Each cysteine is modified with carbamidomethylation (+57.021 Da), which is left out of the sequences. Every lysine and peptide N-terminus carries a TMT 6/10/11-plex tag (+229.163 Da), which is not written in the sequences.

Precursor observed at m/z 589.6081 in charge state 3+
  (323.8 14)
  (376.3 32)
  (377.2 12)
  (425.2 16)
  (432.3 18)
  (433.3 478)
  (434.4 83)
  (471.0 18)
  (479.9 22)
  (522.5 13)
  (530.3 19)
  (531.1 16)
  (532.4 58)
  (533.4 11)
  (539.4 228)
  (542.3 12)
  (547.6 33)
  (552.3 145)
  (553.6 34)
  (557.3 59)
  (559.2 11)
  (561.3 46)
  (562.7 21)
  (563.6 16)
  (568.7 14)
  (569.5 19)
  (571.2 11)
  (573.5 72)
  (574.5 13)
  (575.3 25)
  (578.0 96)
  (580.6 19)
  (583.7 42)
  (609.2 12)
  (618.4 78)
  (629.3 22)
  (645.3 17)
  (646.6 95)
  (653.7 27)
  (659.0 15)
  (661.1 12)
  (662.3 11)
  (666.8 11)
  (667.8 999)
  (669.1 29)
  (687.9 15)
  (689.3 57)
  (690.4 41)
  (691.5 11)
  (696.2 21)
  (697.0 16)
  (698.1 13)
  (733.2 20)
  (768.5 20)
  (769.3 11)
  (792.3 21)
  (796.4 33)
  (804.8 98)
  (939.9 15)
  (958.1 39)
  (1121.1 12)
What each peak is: {"376.3": "y1", "433.3": "y2", "434.4": "y2 iso1", "479.9": "b5++", "532.4": "y3", "533.4": "y3 iso1", "552.3": "b6-H2O++", "561.3": "b6++", "583.7": "precursor-H2O+++", "618.4": "b7++", "629.3": "y4-NH3", "646.6": "y4", "667.8": "b8++"}
Possible sequences:
- M[Oxidation]CCCTYNVGK [very strong, 99%]
PTMs: oxidation on M1
Elemental formula: C66[13C]8H121N17[15N]2O22S4
Intensity explained: 60%
Cleavages seen: 5 of 9
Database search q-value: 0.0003
Species: Homo sapiens

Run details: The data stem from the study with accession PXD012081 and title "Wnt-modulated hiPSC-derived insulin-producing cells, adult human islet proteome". The specimen is from Homo sapiens. Cells and islets lysed, FASP digestion, TMT 11-plex labelling, offline basic pH reversed-phase fractionation into 12 fractions; nanoLC (Accucore C18, 2.5 h gradient) on Orbitrap Fusion with multi-notch SPS-MS3 quantification. The sample: run type: fraction series; material: hiPSC-derived pancreatic endocrine cells and adult pancreatic islets (mixed in TMT pool); extract: basic pH reversed-phase peptide fraction. Enzyme used for proteolysis: trypsin. How were the spectra acquired? On Orbitrap Fusion, using CID. Fragment m/z values are accurate only to about 0.5.